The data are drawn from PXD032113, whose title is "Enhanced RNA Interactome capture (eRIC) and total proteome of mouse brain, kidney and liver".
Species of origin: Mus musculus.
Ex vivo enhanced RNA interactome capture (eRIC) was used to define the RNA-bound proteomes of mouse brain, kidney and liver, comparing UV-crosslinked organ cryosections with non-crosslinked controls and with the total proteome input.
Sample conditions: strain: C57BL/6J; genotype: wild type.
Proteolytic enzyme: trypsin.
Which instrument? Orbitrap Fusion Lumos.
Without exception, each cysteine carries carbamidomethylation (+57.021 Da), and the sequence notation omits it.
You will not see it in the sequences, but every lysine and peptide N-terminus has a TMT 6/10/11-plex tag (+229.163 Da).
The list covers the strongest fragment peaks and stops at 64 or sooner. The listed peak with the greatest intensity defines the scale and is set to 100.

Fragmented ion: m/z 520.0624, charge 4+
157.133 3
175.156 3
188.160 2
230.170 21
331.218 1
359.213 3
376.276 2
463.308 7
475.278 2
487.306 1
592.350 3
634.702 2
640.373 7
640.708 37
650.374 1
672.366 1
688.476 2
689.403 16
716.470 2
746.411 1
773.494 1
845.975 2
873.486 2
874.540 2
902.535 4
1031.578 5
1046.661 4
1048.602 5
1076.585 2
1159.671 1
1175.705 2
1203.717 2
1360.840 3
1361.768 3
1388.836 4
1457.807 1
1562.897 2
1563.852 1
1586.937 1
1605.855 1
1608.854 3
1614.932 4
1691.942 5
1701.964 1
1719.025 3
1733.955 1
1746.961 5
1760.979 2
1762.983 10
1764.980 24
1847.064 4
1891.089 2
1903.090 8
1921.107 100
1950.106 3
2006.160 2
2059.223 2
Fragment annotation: y1 at 376.276; y2 at 463.308; y3 at 592.350; y4 at 689.403; y5 at 1046.661; y6 at 1175.705; y8 at 1361.768; y9 at 1719.025; b1 at 359.213; b2 at 716.470; b3 at 773.494; b4 at 902.535; b5 at 1031.578; b6 at 1388.836; b8 at 1614.932; b9 at 1701.964; a1 at 331.218; a2 at 688.476; a4 at 874.540; a6 at 1360.840; a8 at 1586.937; whole tag at 230.170
Sequences that fit: {"EKGEEKPESK": "99%"}
Modified residues: only the fixed ones
Molecular formula: C80[13C]16H161N17[15N]4O28
Precursor error: -1.6 ppm
Matched intensity: 27%
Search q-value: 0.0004
Protein's organism: Mus musculus
Neutral mass: 2076.220 Da